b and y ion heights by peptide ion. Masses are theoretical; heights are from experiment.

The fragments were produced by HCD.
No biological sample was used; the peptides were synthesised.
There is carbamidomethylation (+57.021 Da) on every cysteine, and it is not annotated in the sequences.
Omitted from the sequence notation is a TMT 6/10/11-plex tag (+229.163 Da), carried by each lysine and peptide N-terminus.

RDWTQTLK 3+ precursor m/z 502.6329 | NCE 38
(251.153,23) (b2++)
(344.192,4) (b3++)
(376.276,64) (y1)
(386.271,4) (b1)
(394.716,4) (b4++)
(458.746,9) (b5++)
(489.360,32) (y2)
(501.298,7) (b2)
(503.300,100) (y6++)
(509.269,8) (b6++)
(565.811,6) (b7++)
(590.407,28) (y3)
(718.466,8) (y4)
(788.425,3) (b4)
(819.514,4) (y5)
(916.484,4) (b5)
(1005.593,4) (y6)

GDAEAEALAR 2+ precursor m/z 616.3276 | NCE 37
(175.119,100) (y1)
(246.156,10) (y2)
(287.192,9) (b1)
(359.240,6) (y3)
(402.219,56) (b2)
(430.277,59) (y4)
(473.256,12) (b3)
(559.320,5) (y5)
(602.298,49) (b4)
(630.357,31) (y6)
(673.335,40) (b5)
(759.400,7) (y7)
(802.378,64) (b6)
(830.437,47) (y8)
(873.415,68) (b7)
(945.464,7) (y9)
(986.499,23) (b8)
(1057.536,15) (b9)

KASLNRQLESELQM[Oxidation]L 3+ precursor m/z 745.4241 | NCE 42
(132.102,13) (y1)
(279.137,28) (y2)
(294.218,8) (b1++)
(329.736,5) (b2++)
(373.252,13) (b3++)
(407.196,2) (y3)
(429.794,8) (b4++)
(486.816,13) (b5++)
(564.866,34) (b6++)
(587.428,21) (b1)
(628.896,9) (b7++)
(658.465,7) (b2)
(685.438,10) (b8++)
(749.959,38) (b9++)
(793.475,31) (b10++)
(857.996,100) (b11++)
(914.538,16) (b12++)
(972.624,6) (b5)
(978.568,8) (b13++)